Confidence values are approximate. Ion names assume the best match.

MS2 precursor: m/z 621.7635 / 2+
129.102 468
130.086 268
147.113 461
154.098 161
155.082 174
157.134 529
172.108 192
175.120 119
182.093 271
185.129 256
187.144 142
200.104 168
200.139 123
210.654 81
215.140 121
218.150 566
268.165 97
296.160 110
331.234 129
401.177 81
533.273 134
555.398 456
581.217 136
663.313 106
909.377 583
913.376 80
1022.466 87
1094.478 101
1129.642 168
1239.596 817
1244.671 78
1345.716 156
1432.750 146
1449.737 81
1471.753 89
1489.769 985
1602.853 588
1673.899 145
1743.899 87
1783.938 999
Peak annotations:
ion	m/z
y1	147.113
y2	218.150
y4	533.273
b2	185.129
b6	581.217
y1-H2O	129.102
y1-NH3	130.086
y2-H2O	200.139
b3-H2O	296.160
a2	157.134
Top candidate: ALEGDAEWEAK, carrying an aluminium ion in place of three protons (+23.958 Da) at an undetermined site - 0.90
Protein's organism: Bacillus subtilis | Observed mass: 1241.512 Da

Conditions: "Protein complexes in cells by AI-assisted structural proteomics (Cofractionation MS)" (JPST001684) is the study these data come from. Derived from Bacillus subtilis subsp. subtilis str. 168. Sample conditions: strain: 168. Digested with trypsin. MS/MS acquired on Q Exactive.